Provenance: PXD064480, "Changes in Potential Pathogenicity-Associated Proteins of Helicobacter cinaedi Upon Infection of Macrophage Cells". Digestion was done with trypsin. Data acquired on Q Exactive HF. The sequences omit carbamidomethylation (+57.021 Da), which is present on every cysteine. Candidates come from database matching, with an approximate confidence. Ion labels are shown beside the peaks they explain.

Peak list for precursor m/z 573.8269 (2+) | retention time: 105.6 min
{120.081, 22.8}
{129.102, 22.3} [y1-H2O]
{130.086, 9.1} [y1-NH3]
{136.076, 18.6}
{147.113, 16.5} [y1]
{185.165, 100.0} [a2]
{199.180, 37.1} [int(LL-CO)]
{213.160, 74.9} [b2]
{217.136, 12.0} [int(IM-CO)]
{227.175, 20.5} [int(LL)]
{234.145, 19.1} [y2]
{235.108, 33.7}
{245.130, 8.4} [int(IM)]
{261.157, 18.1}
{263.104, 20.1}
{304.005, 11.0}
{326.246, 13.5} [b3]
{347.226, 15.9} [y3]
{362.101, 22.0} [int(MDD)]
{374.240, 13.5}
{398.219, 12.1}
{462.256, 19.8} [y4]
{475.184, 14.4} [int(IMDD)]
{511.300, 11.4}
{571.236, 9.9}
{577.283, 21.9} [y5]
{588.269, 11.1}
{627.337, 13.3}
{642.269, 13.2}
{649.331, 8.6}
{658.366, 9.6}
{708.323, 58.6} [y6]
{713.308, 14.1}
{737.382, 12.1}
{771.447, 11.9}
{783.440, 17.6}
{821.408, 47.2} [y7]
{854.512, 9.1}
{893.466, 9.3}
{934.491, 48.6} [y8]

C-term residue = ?
Lysine, K.

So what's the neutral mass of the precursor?
1145.639 Da, which is the difference m/z − 1.00728 multiplied by 2.

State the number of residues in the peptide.
10 residues in total.

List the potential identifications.
- VLLIMDDLSK - high

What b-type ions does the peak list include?
b2 and b3.